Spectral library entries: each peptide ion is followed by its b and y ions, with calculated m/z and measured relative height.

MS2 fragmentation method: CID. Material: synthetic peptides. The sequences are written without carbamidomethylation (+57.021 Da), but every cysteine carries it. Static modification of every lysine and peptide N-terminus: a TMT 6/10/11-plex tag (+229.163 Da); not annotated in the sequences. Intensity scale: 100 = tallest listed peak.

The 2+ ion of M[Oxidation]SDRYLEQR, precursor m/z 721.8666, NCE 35
<peaks>
303.178 100 = y2
579.265 67 = b3
864.469 100 = y6
1140.556 100 = b7
</peaks>

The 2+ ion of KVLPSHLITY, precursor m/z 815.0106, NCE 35
<peaks>
492.336 3 = b5²⁺
560.866 62 = b6²⁺
587.428 5 = b1
617.408 97 = b7²⁺
646.356 2 = y5
673.950 100 = b8²⁺
686.497 7 = b2
724.474 21 = b9²⁺
733.388 5 = y6
799.581 21 = b3
830.441 4 = y7
943.525 2 = y8
983.665 6 = b5
1042.593 1 = y9
1120.724 4 = b6
1233.808 1 = b7
</peaks>

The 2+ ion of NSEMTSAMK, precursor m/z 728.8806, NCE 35
<peaks>
344.213 24 = b1
376.276 44 = y1
431.245 24 = b2
449.240 1 = y6²⁺
507.316 40 = y2
560.288 100 = b3
578.353 31 = y3
665.385 57 = y4
691.328 41 = b4
766.433 58 = y5
792.376 27 = b5
879.408 28 = b6
897.474 100 = y6
950.445 35 = b7
1026.516 21 = y7
1081.486 34 = b8
1113.548 34 = y8
</peaks>

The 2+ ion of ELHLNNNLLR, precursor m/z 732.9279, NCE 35
<peaks>
288.203 4 = y2
315.190 2 = y5²⁺
359.213 82 = b1
372.212 1 = y6²⁺
401.287 5 = y3
418.745 8 = b5²⁺
428.754 1 = y7²⁺
472.297 63 = b2
475.766 11 = b6²⁺
497.283 9 = y8²⁺
515.330 12 = y4
532.788 86 = b7²⁺
553.825 8 = y9²⁺
589.330 67 = b8²⁺
609.356 63 = b3
629.373 21 = y5
645.872 21 = b9²⁺
722.440 32 = b4
743.416 43 = y6
836.483 15 = b5
856.500 80 = y7
950.526 14 = b6
993.559 100 = y8
1064.569 12 = b7
1106.643 76 = y9
1177.653 13 = b8
1290.737 43 = b9
</peaks>

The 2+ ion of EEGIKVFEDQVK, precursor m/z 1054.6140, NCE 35
<peaks>
359.213 5 = b1
376.276 21 = y1
475.344 7 = y2
488.255 9 = b2
545.277 5 = b3
557.847 2 = b6²⁺
603.403 65 = y3
631.381 2 = b7²⁺
658.361 6 = b4
695.903 3 = b8²⁺
718.430 15 = y4
725.937 6 = y8²⁺
753.416 27 = b9²⁺
782.479 3 = y9²⁺
810.990 26 = y10²⁺
817.445 12 = b10²⁺
847.472 9 = y5
866.980 16 = b11²⁺
875.511 18 = y11²⁺
994.541 22 = y6
1015.619 23 = b5
1093.609 17 = y7
1114.687 18 = b6
1261.756 10 = b7
1390.798 17 = b8
1450.867 12 = y8
1505.825 100 = b9
1620.973 13 = y10
1633.884 8 = b10
1732.952 22 = b11
1750.015 7 = y11
</peaks>

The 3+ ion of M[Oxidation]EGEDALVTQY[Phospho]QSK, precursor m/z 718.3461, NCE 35
<peaks>
376.276 32 = y1
377.206 6 = b1
417.702 2 = y4²⁺
463.308 19 = y2
481.731 12 = y5²⁺
506.248 4 = b2
532.255 100 = y6²⁺
563.270 3 = b3
581.789 10 = y7²⁺
591.366 23 = y3
638.331 10 = y8²⁺
673.850 18 = y9²⁺
692.312 14 = b4
731.363 1 = y10²⁺
795.884 1 = y11²⁺
807.339 4 = b5
824.395 2 = y12²⁺
834.396 32 = y4
878.376 14 = b6
888.916 2 = y13²⁺
962.455 8 = y5
991.460 25 = b7
1063.502 14 = y6
1090.529 58 = b8
1162.571 1 = y7
1191.576 7 = b9
</peaks>